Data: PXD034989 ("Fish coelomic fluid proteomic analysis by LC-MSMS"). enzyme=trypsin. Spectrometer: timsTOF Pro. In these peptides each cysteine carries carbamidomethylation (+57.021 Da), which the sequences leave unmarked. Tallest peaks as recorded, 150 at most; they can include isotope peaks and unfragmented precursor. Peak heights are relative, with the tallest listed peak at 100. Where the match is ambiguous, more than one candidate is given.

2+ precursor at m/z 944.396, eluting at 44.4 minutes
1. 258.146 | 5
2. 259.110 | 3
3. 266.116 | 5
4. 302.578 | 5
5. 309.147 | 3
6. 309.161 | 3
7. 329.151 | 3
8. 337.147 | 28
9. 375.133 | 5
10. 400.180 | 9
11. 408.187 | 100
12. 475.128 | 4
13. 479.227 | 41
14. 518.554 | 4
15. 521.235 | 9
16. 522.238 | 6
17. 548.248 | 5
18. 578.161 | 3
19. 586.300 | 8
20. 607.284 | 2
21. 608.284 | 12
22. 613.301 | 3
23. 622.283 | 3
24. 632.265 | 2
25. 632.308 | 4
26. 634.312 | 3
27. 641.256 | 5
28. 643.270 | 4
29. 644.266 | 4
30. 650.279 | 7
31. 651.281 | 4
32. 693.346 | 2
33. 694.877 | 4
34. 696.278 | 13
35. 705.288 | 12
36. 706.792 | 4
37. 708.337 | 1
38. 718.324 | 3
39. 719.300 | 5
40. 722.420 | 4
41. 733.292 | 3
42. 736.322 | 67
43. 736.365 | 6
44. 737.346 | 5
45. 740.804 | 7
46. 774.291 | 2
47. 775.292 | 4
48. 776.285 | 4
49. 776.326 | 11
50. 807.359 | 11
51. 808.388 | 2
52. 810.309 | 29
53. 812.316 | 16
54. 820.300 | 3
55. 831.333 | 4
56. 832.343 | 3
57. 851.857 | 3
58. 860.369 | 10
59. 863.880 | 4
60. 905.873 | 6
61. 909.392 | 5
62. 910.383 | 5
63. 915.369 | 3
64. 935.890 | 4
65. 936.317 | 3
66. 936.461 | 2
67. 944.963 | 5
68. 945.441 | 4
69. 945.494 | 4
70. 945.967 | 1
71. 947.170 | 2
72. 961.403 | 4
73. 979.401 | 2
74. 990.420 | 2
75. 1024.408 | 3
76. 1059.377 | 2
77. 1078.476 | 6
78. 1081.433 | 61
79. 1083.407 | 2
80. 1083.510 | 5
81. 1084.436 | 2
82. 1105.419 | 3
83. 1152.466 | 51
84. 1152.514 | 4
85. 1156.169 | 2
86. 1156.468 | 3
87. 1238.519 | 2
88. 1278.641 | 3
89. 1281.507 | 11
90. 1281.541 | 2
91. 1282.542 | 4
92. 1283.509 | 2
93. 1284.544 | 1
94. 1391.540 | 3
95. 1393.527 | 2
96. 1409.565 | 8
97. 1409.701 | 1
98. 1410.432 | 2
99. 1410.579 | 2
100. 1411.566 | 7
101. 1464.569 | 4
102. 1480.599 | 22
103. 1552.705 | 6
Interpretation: (pyro)-QGPAAAQEAGDVCEDCVK
Est. probability: 0.99
Theoretical neutral mass: 1886.7775 Da | Share of listed intensity explained: 71% | Observed mass: 1886.777 Da
Identified fragments: {"266.12": "b3", "337.15": "b4", "375.13": "int. DVC", "400.18": "int. AAQE", "408.19": "b5", "479.23": "b6", "521.24": "y4", "522.24": "y4 iso1", "607.28": "b7", "632.27": "y5-H2O", "641.26": "y11++", "650.28": "y5", "651.28": "y5 iso1", "696.28": "y12-H2O++", "705.29": "y12++", "718.32": "b8-H2O", "719.30": "b8-NH3", "736.32": "b8", "740.80": "y13++", "776.33": "y14++", "807.36": "b9", "810.31": "y6", "851.86": "y16-NH3++", "860.37": "y16++", "909.39": "y7", "935.89": "precursor-NH3++", "961.40": "b11-H2O", "979.40": "b11", "1024.41": "y8", "1078.48": "b12", "1081.43": "y9", "1152.47": "y10", "1238.52": "b13", "1281.51": "y11", "1391.54": "y12-H2O", "1409.57": "y12", "1410.58": "y12 iso1", "1464.57": "b15-H2O", "1480.60": "y13"}